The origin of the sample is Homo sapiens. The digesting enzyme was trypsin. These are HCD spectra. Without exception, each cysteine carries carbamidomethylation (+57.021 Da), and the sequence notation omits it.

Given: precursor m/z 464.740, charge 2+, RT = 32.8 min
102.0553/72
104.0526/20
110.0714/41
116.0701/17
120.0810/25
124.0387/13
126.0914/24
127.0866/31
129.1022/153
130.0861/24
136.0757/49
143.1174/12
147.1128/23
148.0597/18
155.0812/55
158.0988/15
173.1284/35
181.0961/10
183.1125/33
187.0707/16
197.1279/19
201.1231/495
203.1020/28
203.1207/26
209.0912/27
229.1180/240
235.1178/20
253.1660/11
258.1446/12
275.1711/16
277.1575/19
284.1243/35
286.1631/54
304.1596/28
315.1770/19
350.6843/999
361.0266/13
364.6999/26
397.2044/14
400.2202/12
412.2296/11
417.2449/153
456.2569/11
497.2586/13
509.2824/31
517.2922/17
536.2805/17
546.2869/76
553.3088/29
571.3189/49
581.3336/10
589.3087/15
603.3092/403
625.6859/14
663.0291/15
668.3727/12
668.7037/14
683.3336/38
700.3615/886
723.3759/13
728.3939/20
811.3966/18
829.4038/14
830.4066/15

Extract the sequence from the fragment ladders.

The precursor at m/z 464.740, charge 2+, has a neutral mass of 927.465 Da.

Stepping through the y ions from the C-terminus, beginning from water plus a proton (19.018):
y1 148.0597: +129.0419 = E
y2 304.1596: +156.0999 = R
y3 417.2449: +113.0853 = L/I
y4 546.2869: +129.0420 = E
y5 603.3092: +57.0223 = G
y6 700.3615: +97.0523 = P
y7 829.4038: +129.0423 = E
Difference between MH+ and the last y ion: 99.07 = V

The matching peptide is VEPGELRE; 927.466 Da is its calculated mass. Telling L from I takes more than these masses.

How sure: almost certain, 99%
Interpreted peaks:
immonium E 102.0553
int(PG-CO) 127.0866
y1 148.0597
int(PG) 155.0812
int(GE) 187.0707
a2 201.1231
b2 229.1180
int(EPG) 284.1243
y2 304.1596
y6 2+ 350.6843
int(PGEL) 397.2044
y3-NH3 400.2202
y3 417.2449
int(GELR) 456.2569
y4 546.2869
int(PGELR) 553.3088
y5 603.3092
y6-NH3 683.3336
y6 700.3615
y7-H2O 811.3966
y7 829.4038
y7 iso1 830.4066